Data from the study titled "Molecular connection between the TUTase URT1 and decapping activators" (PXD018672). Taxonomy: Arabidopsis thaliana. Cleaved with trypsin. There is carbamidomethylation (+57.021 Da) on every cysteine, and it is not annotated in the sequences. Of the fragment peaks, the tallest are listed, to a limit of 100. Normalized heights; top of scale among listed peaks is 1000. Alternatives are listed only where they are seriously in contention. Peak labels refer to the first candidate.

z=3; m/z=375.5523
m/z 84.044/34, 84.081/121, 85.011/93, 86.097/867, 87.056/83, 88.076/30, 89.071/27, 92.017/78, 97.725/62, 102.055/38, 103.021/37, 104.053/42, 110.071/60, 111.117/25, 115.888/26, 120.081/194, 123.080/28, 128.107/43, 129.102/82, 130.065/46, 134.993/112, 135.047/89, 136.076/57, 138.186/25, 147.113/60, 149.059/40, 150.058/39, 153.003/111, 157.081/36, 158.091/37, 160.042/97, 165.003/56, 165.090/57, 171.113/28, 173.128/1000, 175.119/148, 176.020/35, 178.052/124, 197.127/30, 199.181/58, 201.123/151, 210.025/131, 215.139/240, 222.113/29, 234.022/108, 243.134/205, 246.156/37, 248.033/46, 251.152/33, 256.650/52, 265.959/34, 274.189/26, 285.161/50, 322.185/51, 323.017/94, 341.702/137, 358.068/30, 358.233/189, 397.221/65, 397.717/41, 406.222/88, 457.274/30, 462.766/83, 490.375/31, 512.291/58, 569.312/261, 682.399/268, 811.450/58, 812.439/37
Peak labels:
y1 +R 175.119
y2 +V 274.189
y4 +HT 512.291
y4^2+ 256.650
y5 +G 569.312
y5^2+ 285.161
y6 +L 682.399
y6^2+ 341.702
y7 +E 811.450
y7^2+ 406.222
y8^2+ +L 462.766
b2 +SL 201.123
y1-NH3 158.091
y7-H2O^2+ 397.221
y7-NH3^2+ 397.717
a2 173.128
int(LG) 171.113
int(LE-CO) 215.139
int(LE) 243.134
Imm-E-H2O 84.044
Imm-L/I 86.097
Imm-E 102.055
Imm-H 110.071
Call: SLLELGHTVR (prob. 99%)
Mods: none
Explained intensity: 58%
Backbone bonds with an ion: 7 of 9
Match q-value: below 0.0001
Order not shown by the fragments: S1-L2, H7-T8